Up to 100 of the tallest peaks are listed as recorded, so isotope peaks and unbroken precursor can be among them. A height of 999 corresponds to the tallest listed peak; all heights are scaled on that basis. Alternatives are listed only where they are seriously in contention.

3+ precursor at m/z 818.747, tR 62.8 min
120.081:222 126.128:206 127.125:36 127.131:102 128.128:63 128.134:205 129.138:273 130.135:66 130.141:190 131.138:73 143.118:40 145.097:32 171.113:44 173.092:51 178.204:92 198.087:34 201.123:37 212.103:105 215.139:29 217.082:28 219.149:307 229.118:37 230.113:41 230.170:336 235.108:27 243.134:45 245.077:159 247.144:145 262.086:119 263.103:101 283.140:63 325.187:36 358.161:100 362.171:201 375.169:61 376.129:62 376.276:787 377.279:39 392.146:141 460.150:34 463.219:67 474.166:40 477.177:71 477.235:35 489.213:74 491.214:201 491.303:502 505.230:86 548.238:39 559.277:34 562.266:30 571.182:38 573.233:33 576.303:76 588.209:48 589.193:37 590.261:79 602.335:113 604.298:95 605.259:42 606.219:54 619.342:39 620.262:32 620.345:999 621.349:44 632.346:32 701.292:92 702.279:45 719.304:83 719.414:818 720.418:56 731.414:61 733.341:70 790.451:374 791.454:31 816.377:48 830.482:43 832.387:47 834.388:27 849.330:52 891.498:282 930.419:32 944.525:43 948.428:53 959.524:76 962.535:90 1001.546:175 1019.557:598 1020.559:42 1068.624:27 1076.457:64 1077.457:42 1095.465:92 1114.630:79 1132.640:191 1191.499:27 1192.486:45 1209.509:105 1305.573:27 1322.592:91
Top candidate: VFDEIETNM[Oxidation]NLIGATAVEDK[TMT6plex]
Confidence in the match: confident
Modified residues: oxidation on M9 and a TMT 6/10/11-plex tag on K20 | Elemental formula: C103[13C]4H173N24[15N]O38S | Calculated monoisotopic mass: 2453.2199 Da | Share of listed intensity explained: 87% | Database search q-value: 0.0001 | Species: Mus musculus | Residues whose order the peaks leave open: V1-F2
Peak annotations: 376.276 [y(1)+], 491.303 [y(2)+], 620.345 [y(3)+], 719.414 [y(4)+], 790.451 [y(5)+], 891.498 [y(6)+], 962.535 [y(7)+], 1019.557 [y(8)+], 1132.640 [y(9)+], 247.144 [b(2)+], 362.171 [b(3)+], 491.214 [b(4)+], 604.298 [b(5)+], 733.341 [b(6)+], 834.388 [b(7)+], 948.428 [b(8)+], 1095.465 [b(9)+], 1209.509 [b(10)+], 1322.592 [b(11)+], 602.335 [y(3)-H2O+], 944.525 [y(7)-H2O+], 1001.546 [y(8)-H2O+], 1114.630 [y(9)-H2O+], 816.377 [b(7)-H2O+], 930.419 [b(8)-H2O+], 1191.499 [b(10)-H2O+], 1192.486 [b(10)-NH3+], 1305.573 [b(11)-NH3+], 219.149 [a(2)+], 463.219 [a(4)+], 576.303 [a(5)+], 143.118 [IG-CO internal], 145.097 [AT-CO internal], 171.113 [IG internal], 173.092 [AT internal], 201.123 [VE-CO internal], 212.103 [GAT-H2O internal], 215.139 [EI-CO internal], 217.082 [DE-CO internal], 229.118 [VE internal], 230.113 [GAT internal], 235.108 [FD-CO internal], 243.134 [EI internal], 245.077 [DE internal], 262.086 [NM[Oxidation] internal], 263.103 [FD internal], 358.161 [DEI internal], 375.169 [M[Oxidation]NL internal], 376.129 [NM[Oxidation]N internal], 392.146 [FDE internal], 477.177 [TNM[Oxidation]N internal], 489.213 [NM[Oxidation]NL internal], 505.230 [FDEI internal], 120.081 [immonium F], 230.170 [tag ion], 126.128 [tag reporter], 127.125 [tag reporter], 127.131 [tag reporter], 128.128 [tag reporter], 128.134 [tag reporter], 129.138 [tag reporter], 130.135 [tag reporter], 130.141 [tag reporter], 131.138 [tag reporter], 377.279 [y(1)+ M+1], 621.349 [y(3)+ M+1], 720.418 [y(4)+ M+1], 791.454 [y(5)+ M+1], 1020.559 [y(8)+ M+1]

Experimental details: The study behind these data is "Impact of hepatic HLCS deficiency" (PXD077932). The analysed material came from Mus musculus. Sample details: run type: fraction series; material: liver; genotype: Hlcs floxed; time: 24 h fasted; tmt mix: eGFP-injected control and iCre-injected Hlcs liver knockout; fraction: 19. Protein digestion was performed with trypsin. Spectra were acquired by HCD fragmentation; the instrument was Orbitrap Fusion Lumos.